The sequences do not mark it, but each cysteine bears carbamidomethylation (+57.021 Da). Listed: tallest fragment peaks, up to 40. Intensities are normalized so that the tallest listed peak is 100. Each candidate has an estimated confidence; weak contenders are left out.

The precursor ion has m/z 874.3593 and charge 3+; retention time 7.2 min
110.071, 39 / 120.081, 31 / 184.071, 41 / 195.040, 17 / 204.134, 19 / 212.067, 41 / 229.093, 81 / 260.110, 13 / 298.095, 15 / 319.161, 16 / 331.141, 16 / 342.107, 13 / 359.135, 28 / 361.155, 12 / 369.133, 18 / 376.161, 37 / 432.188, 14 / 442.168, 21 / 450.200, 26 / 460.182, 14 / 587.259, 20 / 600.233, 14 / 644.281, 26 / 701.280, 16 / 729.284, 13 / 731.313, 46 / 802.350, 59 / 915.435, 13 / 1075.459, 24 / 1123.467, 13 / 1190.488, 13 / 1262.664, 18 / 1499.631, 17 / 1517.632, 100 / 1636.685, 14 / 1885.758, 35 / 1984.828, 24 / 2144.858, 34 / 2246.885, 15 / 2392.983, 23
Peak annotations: imm. H at 110.071, imm. F at 120.081, y_2 at 204.134, b_2-NH3 at 212.067, b_2 at 229.093, CH internal at 298.095, y_3 at 319.161, CVA internal at 331.141, b_3-NH3 at 359.135, TCV internal at 361.155, ACH internal at 369.133, b_3 at 376.161, y_4-H2O at 432.188, y_4 at 450.200, b_4-NH3 at 460.182, y_5 at 587.259, y_6 at 644.281, y_7 at 731.313, y_8 at 802.350, y_9 at 915.435, y_10 at 1075.459, y_11 at 1190.488, y_14-H2O at 1499.631, y_14 at 1517.632, y_15-H2O at 1636.685, y_17 at 1885.758, y_18 at 1984.828, y_19 at 2144.858, y_21 at 2392.983
Proposed peptide: NNFTCVACHPTEDCIASGHMDGK
P(correct): 0.99
PTMs: only the fixed ones | Formula: C105H161N33O38S4 | Explained intensity: 81% | Bonds covered: 16 of 22 | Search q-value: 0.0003 | Observed mass: 2620.056 Da | Order taken from the database: A7-H9, P10-E12, G22-K23

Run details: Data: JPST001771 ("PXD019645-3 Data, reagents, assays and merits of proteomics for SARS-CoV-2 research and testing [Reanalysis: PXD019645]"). Conditions of this sample: material: cells. Proteins were cut into peptides with trypsin. The mass spectrometer used for acquisition was Orbitrap Fusion Lumos.